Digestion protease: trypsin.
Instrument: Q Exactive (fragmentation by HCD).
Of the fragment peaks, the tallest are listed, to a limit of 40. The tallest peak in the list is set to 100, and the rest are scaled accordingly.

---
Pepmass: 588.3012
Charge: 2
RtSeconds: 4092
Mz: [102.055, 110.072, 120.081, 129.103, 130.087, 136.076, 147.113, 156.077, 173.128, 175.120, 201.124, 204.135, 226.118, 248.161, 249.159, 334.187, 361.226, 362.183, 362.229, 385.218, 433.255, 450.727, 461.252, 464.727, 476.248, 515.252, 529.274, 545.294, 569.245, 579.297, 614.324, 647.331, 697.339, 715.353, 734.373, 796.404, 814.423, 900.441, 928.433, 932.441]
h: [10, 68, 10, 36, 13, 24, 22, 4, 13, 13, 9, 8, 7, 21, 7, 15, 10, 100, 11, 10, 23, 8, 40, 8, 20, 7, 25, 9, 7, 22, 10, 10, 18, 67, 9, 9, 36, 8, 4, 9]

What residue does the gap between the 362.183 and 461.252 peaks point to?
The two peaks differ by 99.069; this matches valine (V), residue mass 99.068.

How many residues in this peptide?
It contains 10 residues.

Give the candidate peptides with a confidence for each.
[Gln->pyro-Glu]-QIHVWSGHTK
Match probability: 99%
Other candidates: none

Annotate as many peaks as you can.
110.072: H immonium, 129.103: y1-H2O, 130.087: y1-NH3, 147.113: y1, 248.161: y2, 334.187: a3, 362.183: b3, 385.218: y3, 433.255: a4, 461.252: b4, 464.727: b8 2+, 476.248: y8 2+, 515.252: b9 2+, 529.274: y5, 579.297: prec-H2O 2+, 647.331: b5, 697.339: y6-H2O, 715.353: y6, 796.404: y7-H2O, 814.423: y7

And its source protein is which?
Pre-mRNA-processing factor 17 (CDC40, O60508, Homo sapiens), residues 280 to 289; number of other genes with the same peptide: 7.

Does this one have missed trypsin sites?
None were missed.